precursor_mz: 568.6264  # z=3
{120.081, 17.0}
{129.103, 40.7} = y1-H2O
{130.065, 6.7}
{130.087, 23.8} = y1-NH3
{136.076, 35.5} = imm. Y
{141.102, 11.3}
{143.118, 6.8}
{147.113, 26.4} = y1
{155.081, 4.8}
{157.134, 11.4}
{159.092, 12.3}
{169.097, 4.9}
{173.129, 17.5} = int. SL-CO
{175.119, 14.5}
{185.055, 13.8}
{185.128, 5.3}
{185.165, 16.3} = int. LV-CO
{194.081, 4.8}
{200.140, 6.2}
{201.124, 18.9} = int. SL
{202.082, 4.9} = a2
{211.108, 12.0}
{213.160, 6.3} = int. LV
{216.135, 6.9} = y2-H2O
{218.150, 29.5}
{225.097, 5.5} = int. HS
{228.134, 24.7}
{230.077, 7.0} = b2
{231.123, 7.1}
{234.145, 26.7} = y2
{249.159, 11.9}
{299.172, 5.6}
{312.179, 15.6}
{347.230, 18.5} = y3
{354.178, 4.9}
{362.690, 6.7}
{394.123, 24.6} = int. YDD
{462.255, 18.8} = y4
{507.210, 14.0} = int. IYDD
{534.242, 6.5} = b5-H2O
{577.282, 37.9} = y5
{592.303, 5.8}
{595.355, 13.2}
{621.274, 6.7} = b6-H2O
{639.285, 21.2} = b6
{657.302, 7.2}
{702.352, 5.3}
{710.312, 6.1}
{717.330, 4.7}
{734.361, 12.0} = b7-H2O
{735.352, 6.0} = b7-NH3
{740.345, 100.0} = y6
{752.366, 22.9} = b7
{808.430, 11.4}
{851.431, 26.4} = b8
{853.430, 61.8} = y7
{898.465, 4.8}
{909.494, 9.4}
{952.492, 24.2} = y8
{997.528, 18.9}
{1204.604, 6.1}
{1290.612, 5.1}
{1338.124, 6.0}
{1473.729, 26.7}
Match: DNGKHSLVIYDDLSK [0.99]
Mods: none; Monoisotopic mass: 1702.8526 Da; Error: +2.8 ppm; Matched intensity: 63%; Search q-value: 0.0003; Protein match: ATP synthase subunit alpha (BJF96_g10129, A0A2J8E1K6); Residues: 302-316; Organism: Verticillium dahliae; Order not shown by the fragments: D1-N2, G3-S6

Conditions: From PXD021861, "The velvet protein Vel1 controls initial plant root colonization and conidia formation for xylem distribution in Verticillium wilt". The biological source of the sample is Verticillium dahliae JR2. Sample conditions: strain: JR2; material: mycelium; medium: potato dextrose medium; time: 72 h growth; extract: GFP-Trap affinity pull-down. The sample was digested using trypsin. Spectra were acquired on Q Exactive HF. The software merged each recognised isotope cluster into one peak at charge 1.